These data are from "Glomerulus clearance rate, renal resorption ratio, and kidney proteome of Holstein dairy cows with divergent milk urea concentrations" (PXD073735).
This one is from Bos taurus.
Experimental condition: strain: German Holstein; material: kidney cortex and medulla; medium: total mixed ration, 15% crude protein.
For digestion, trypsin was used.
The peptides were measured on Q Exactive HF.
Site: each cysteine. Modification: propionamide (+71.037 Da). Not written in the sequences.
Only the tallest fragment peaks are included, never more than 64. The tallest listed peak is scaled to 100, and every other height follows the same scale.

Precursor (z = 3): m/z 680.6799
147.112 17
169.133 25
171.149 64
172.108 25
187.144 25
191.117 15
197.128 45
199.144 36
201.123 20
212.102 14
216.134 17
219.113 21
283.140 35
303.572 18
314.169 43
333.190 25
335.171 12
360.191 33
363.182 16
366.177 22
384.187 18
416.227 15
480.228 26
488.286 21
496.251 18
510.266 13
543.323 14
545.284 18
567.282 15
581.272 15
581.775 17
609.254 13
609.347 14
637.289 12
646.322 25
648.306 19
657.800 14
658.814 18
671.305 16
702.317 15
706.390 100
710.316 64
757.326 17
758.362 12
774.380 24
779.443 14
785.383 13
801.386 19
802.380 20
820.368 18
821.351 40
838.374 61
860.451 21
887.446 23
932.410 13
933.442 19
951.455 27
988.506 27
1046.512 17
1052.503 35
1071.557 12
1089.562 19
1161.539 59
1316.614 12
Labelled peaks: y1 +K at 147.11 | y2 +W at 333.19 | y3 +M[Oxidation] at 480.23 | y5 +TE at 710.32 | y6 +Q at 838.37 | y7 +L at 951.46 | y8 +T at 1052.50 | b2 +FA at 219.11 | b5 +KPV at 543.32 | b6 +Y at 706.39 | b8 +PG at 860.45 | b9 +Q at 988.51 | b10 +T at 1089.56 | b10 2+ at 545.28 | y3-CH4SO at 416.23 | y6-CH4SO at 774.38 | y6-H2O at 820.37 | y6-NH3 at 821.35 | y7-H2O at 933.44 | y9-H2O 2+ at 581.78 | y11-H2O at 1316.61 | y11-H2O 2+ at 658.81 | b10-H2O at 1071.56 | a2 at 191.12 | internal PV-CO at 169.13 | internal PV at 197.13 | internal PGQ at 283.14 | internal PVY at 360.19 | internal PGQT at 384.19 | internal KPVY at 488.29
ID: FAKPVYPGQTLQTEM[Oxidation]WK
Chance of being right: 0.99
Molecular formula: C95H142N22O26S
Theoretical neutral mass: 2039.0186 Da
Precursor mass error: -0.4 ppm
Matched intensity: 54%
Bond coverage: 11 of 16
Neutral mass: 2039.018 Da
Residues whose order the peaks leave open: F1-A2, K3-V5, P7-G8, T13-E14